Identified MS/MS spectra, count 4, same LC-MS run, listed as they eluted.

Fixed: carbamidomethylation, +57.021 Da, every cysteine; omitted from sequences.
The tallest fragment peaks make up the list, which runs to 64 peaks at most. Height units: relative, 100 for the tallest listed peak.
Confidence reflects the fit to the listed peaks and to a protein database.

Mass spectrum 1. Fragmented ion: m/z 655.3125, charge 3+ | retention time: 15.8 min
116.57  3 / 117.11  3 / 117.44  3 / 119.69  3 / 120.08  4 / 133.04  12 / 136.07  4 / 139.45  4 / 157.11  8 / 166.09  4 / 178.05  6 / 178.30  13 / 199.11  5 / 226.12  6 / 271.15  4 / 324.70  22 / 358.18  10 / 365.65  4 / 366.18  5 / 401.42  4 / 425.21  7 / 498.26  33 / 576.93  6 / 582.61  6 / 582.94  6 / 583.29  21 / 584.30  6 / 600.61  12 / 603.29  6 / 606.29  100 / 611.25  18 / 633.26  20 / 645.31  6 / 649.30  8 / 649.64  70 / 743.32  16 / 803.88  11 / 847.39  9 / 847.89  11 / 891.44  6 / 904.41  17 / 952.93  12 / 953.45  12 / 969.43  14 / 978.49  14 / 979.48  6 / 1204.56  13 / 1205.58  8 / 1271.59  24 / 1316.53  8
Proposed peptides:
1) RNSPQCPESMEVRRAF - 99%
Modifications: only the fixed ones; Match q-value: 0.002; Measured neutral mass: 1962.916 Da; Residues the ladder does not order: P4-Q5, P7-E8, S9-E11, V12-A15
Annotated peaks: 166.09 (y1+ +F) | 324.70 (y5++) | 498.26 (y8++ +SME) | 803.88 (y13++) | 847.39 (y14++ +S) | 904.41 (y15++ +N) | 271.15 (b2+ +RN) | 358.18 (b3+ +S) | 583.29 (b5+ +PQ) | 743.32 (b6+ +C) | 969.43 (b8+ +PE) | 1316.53 (b11+ +SME) | 978.49 (y8-NH3+) | 649.64 (precursor-NH3+++) | 226.12 (int(PQ)) | 120.08 (imm. F) | 133.04 (imm. C(cam)) | 847.89 (y14++ 13C)

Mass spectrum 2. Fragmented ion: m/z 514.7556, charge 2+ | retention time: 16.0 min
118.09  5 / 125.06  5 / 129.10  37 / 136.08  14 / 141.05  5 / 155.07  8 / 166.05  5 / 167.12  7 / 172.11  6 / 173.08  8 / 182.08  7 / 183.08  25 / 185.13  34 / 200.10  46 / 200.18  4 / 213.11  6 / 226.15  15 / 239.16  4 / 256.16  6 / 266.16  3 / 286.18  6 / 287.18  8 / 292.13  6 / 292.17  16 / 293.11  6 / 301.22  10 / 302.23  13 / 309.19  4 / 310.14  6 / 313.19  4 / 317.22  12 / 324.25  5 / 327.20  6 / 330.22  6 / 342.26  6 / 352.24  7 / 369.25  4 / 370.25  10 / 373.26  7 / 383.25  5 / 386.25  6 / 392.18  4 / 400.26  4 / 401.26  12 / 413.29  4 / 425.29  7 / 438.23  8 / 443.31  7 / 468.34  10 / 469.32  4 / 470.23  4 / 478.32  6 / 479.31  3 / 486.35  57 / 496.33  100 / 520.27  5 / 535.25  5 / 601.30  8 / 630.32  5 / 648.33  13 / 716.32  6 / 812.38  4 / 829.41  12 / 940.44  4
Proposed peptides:
1) AQLDYKQY - 99%
Modifications: none; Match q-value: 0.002; Measured neutral mass: 1027.497 Da; Residues the ladder does not order: A1-Q2
Annotated peaks: 182.08 (y1+ +Y) | 310.14 (y2+ +Q) | 438.23 (y3+ +K) | 601.30 (y4+ +Y) | 716.32 (y5+ +D) | 829.41 (y6+ +L) | 200.10 (b2+ +AQ) | 313.19 (b3+ +L) | 292.13 (y2-H2O+) | 293.11 (y2-NH3+) | 812.38 (y6-NH3+) | 940.44 (y7-NH3+) | 470.23 (y7-H2O++) | 183.08 (b2-NH3+) | 172.11 (a2+) | 392.18 (int(LDY)) | 520.27 (int(LDYK)) | 535.25 (int(DYKQ)) | 136.08 (imm. Y)

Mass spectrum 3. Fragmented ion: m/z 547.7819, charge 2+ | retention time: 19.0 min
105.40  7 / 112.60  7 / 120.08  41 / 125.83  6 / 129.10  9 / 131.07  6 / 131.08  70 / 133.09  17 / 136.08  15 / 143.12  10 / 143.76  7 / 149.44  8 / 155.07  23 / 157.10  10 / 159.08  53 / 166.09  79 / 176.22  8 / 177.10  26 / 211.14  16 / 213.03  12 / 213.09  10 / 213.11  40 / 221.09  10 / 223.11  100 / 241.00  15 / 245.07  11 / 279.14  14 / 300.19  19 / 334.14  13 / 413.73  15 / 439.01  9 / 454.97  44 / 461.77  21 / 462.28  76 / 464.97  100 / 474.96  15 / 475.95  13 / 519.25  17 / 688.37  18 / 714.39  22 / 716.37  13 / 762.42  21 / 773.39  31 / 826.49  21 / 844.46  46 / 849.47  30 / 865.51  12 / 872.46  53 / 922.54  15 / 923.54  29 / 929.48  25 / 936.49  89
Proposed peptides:
1) SASSGRGLGVGF - 99%
Modifications: none; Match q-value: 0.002; Measured neutral mass: 1093.549 Da; Residues the ladder does not order: S1-A2, G5-L8
Annotated peaks: 166.09 (y1+ +F) | 223.11 (y2+ +G) | 762.42 (y8+) | 849.47 (y9+ +S) | 936.49 (y10+ +S) | 159.08 (b2+ +SA) | 716.37 (b8+) | 773.39 (b9+ +G) | 872.46 (b10+ +V) | 929.48 (b11+ +G) | 688.37 (y7-NH3+) | 131.08 (a2+) | 129.10 (int(GV-CO)) | 157.10 (int(GV)) | 120.08 (imm. F)

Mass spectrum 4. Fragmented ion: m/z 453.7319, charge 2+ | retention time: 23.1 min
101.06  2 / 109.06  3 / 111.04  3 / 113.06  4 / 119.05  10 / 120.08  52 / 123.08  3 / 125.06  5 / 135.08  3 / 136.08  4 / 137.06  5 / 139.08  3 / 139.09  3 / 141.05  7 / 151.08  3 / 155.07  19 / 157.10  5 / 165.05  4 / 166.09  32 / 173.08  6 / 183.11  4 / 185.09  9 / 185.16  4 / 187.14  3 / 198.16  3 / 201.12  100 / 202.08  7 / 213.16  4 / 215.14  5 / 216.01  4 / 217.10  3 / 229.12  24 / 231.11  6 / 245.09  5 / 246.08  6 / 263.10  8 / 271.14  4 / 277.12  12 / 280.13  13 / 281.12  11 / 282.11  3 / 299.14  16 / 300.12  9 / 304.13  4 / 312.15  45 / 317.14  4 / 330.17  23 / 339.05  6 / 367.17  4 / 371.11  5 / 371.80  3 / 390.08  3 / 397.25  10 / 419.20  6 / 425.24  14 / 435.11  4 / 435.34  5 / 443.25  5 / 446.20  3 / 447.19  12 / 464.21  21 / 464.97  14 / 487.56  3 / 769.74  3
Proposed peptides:
1) DLTLPSNF - 95%
Modifications: none; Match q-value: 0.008; Measured neutral mass: 905.449 Da; Residues the ladder does not order: D1-L2, P5-S6
Annotated peaks: 166.09 (y1+ +F) | 280.13 (y2+ +N) | 464.21 (y4+ +PS) | 229.12 (b2+ +DL) | 330.17 (b3+ +T) | 443.25 (b4+ +L) | 263.10 (y2-NH3+) | 446.20 (y4-H2O+) | 447.19 (y4-NH3+) | 312.15 (b3-H2O+) | 425.24 (b4-H2O+) | 201.12 (a2+) | 157.10 (int(PS-CO)) | 185.09 (int(PS)) | 187.14 (int(LT-CO)) | 202.08 (int(SN)) | 215.14 (int(LT)) | 281.12 (int(PSN-H2O)) | 299.14 (int(PSN)) | 120.08 (imm. F)

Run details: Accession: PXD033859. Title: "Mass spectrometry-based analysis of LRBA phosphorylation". The biological material was derived from Mus musculus. Myc-tagged LRBA was overexpressed with the vasopressin V2 receptor in HEK293T cells and treated with the V2R agonist dDAVP or vehicle. LRBA was pulled down, gel-separated and digested with different proteases to map phosphorylation sites. The sample: strain: HEK293T; extract: chymotrypsin digest. Protease used: chymotrypsin. Analysis was carried out on Orbitrap Fusion Lumos.